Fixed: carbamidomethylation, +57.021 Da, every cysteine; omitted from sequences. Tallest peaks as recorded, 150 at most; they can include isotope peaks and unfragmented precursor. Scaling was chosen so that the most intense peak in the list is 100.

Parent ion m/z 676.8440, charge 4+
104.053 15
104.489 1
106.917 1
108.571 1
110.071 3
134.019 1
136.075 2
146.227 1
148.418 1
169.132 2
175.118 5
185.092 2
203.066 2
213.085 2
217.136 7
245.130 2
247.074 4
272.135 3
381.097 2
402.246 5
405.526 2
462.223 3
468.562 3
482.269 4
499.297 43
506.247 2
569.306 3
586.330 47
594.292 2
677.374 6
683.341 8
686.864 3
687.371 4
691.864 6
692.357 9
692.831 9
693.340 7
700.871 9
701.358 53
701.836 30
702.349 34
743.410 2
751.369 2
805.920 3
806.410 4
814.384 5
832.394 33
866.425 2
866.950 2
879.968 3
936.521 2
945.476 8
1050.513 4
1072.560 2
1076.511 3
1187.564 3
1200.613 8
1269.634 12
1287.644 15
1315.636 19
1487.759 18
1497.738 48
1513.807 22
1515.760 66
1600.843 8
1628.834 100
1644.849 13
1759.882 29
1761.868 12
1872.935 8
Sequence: DPGEVRPDIAHQSLLMLMDSPLNR
Posterior probability: 99%
Order not fixed by the main ion series: D1-P2, G3-P7, D8-A10, L22-N23
Annotation:
y1	175.118
y3	402.246
y4	499.297
y5	586.330
y6	701.358
y7	832.394
y8	945.476
y9	1076.511
b2	213.085
b7	751.369
b10	1050.513
b11	1187.564
b11++	594.292
b12	1315.636
b13++	701.836
b14	1515.760
b15	1628.834
b16	1759.882
b17	1872.935
y2-NH3	272.135
y4-NH3	482.269
y5-NH3	569.306
y6-H2O	683.341
y7-H2O	814.384
b13-H2O++	692.831
b14-H2O	1497.738
b15-H2O++	805.920
b15-NH3++	806.410
a2	185.092
a12	1287.644
a14	1487.759
a15	1600.843
DS internal	203.066
LM-CO internal	217.136
LM internal	245.130
MD internal	247.074
M immonium	104.053
H immonium	110.071
b13-H2O++ isotope	693.340

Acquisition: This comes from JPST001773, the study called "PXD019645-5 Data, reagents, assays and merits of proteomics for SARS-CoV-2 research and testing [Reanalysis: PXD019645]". Peptides were produced with trypsin as the protease. Measured on Orbitrap Fusion Lumos.